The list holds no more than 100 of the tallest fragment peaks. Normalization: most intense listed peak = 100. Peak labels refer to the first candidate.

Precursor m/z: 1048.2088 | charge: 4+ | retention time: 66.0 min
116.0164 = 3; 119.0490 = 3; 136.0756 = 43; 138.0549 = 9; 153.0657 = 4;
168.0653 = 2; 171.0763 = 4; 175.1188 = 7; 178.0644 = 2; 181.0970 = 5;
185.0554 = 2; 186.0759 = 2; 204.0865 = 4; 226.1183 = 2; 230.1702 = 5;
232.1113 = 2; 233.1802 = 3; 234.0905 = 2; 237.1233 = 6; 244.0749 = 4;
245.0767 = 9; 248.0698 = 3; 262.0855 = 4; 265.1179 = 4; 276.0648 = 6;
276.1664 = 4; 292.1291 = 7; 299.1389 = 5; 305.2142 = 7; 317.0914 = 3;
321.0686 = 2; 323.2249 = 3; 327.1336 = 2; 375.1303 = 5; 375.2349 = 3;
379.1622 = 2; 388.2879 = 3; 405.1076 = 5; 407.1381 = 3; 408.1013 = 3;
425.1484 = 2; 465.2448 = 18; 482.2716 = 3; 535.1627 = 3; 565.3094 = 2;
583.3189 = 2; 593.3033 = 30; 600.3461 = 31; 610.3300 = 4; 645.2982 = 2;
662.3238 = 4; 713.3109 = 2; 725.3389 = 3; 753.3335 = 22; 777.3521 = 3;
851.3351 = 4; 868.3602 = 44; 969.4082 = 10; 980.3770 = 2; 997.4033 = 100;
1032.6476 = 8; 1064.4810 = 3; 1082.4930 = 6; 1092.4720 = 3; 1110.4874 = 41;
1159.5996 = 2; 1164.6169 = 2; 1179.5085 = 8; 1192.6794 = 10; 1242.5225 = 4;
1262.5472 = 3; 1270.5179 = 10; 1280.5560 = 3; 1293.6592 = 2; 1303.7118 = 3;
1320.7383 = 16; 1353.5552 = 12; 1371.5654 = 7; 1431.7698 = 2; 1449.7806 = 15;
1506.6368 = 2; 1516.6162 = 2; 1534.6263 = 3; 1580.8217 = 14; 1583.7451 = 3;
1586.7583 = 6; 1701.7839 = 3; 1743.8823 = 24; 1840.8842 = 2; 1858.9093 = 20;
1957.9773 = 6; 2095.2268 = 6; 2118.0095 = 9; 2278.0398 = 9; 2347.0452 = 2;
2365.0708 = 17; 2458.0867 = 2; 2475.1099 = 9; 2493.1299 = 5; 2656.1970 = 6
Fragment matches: 136.0756 Imm-Y, 175.1188 y1, 226.1183 int PQ, 234.0905 int C[Carbamidomethyl]T-CO, 237.1233 int TY-CO, 244.0749 int C[Carbamidomethyl]T-H2O, 245.0767 int DE, 248.0698 int SC[Carbamidomethyl], 262.0855 int C[Carbamidomethyl]T, 265.1179 int TY, 276.0648 int C[Carbamidomethyl]D, 276.1664 y2, 292.1291 int YQ, 299.1389 int YY-CO, 305.2142 tag ion, 321.0686 int C[Carbamidomethyl]C[Carbamidomethyl], 327.1336 int YY, 375.1303 int C[Carbamidomethyl]VD, 375.2349 y3, 379.1622 int YQS, 405.1076 int C[Carbamidomethyl]DE, 407.1381 int C[Carbamidomethyl]TY-H2O, 408.1013 int SC[Carbamidomethyl]C[Carbamidomethyl], 425.1484 int C[Carbamidomethyl]TY, 465.2448 b1, 535.1627 int C[Carbamidomethyl]C[Carbamidomethyl]VD, 565.3094 a2, 583.3189 y5-NH3, 593.3033 b2, 600.3461 y5, 725.3389 a3, 753.3335 b3, 851.3351 b4-NH3, 868.3602 b4, 969.4082 a5, 980.3770 b5-NH3, 997.4033 b5, 1032.6476 y6, 1082.4930 a6, 1092.4720 b6-H2O, 1110.4874 b6, 1192.6794 y7, 1242.5225 y26+++, 1270.5179 b7, 1303.7118 y8-NH3, 1320.7383 y8, 1353.5552 b8-H2O, 1371.5654 b8, 1431.7698 y9-H2O, 1449.7806 y9, 1506.6368 a9, 1516.6162 b9-H2O, 1534.6263 b9, 1580.8217 y10, 1743.8823 y11, 1840.8842 y12-H2O, 1858.9093 y12, 1957.9773 y13, 2118.0095 y14, 2278.0398 y15, 2347.0452 y16-H2O, 2365.0708 y16, 2475.1099 y17-H2O, 2493.1299 y17, 2656.1970 y18
Interpretation: [TMTpro]-C[Carbamidomethyl]QC[Carbamidomethyl]DELC[Carbamidomethyl]TYYQSC[Carbamidomethyl]C[Carbamidomethyl]VDYMEQC[Carbamidomethyl]K[TMTpro]PQVTR
Confidence: very strong, 99%
Formula: C160[13C]14H271N43[15N]4O58S7 | Bonds covered: 25 of 26 | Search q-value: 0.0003 | Species: Rattus norvegicus | Measured neutral mass: 4188.806 Da | Order not shown by the fragments: P23-Q24

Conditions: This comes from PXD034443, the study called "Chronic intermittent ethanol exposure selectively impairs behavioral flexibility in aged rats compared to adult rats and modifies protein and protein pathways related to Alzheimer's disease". Sample origin: Rattus norvegicus. Sample details: material: hippocampus; time: aged (70 weeks old at start); tmt mix: ethanol gavage and water gavage rats; fraction: 18. The digesting enzyme was trypsin. Data were collected on Q Exactive HF.